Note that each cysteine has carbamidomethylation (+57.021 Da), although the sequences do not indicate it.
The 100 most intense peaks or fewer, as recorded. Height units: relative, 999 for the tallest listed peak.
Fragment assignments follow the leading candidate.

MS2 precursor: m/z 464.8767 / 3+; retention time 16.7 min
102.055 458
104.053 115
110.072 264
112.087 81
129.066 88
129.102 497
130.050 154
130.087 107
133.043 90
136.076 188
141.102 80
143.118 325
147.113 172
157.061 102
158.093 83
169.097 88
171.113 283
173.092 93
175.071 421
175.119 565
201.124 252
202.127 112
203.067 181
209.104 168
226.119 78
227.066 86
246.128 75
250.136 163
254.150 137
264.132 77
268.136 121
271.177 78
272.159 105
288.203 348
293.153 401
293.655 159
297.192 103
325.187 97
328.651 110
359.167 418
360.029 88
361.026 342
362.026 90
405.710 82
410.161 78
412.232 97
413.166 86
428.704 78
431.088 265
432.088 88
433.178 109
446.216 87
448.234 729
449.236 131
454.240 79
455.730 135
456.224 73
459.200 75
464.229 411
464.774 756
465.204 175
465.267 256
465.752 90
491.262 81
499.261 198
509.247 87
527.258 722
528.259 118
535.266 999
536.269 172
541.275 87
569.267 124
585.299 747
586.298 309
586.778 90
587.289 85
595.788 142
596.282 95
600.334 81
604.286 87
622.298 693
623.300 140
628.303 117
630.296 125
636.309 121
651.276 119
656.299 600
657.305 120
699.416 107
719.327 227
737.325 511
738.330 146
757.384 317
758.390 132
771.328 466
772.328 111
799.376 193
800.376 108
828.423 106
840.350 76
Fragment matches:
m/z 102.055: E immonium
m/z 112.087: R-NH3 immonium
m/z 133.043: C(cam) immonium
m/z 141.102: internal-PA-CO
m/z 158.093: y1-NH3+
m/z 169.097: internal-PA
m/z 175.071: a2+
m/z 175.119: y1+
m/z 203.067: b2+
m/z 264.132: b5++
m/z 268.136: y4++
m/z 271.177: y2-NH3+
m/z 288.203: y2+
m/z 328.651: b6++
m/z 359.167: b3+
m/z 412.232: internal-SRPA
m/z 413.166: internal-PAED
m/z 448.234: y3+
m/z 449.236: y3+ isotope
m/z 454.240: internal-RPAE
m/z 456.224: b4+
m/z 459.200: precursor-NH3+++
m/z 499.261: a5+
m/z 509.247: b5-H2O+
m/z 527.258: b5+
m/z 528.259: b5+ isotope
m/z 535.266: y4+
m/z 536.269: y4+ isotope
m/z 586.778: y10-H2O++
m/z 595.788: y10++
m/z 604.286: y5-H2O+
m/z 622.298: y5+
m/z 623.300: y5+ isotope
m/z 628.303: a6+
m/z 630.296: y11-H2O++
m/z 656.299: b6+
m/z 657.305: b6+ isotope
m/z 737.325: y6+
m/z 738.330: y6+ isotope
m/z 771.328: b7+
m/z 772.328: b7+ isotope
m/z 840.350: b8-H2O+
Leading candidate: DSRPAEDSSCIR (confident, 99%)
Modifications: only the fixed ones; Chemical formula: C53H89N19O23S; Share of listed intensity explained: 49%; Cleavages seen: 10 of 11

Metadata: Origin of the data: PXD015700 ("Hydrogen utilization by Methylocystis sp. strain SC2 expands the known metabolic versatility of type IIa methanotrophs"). The sample comes from Methylocystis hydrogenophila. The proteins had been digested by trypsin. Which instrument? Q Exactive.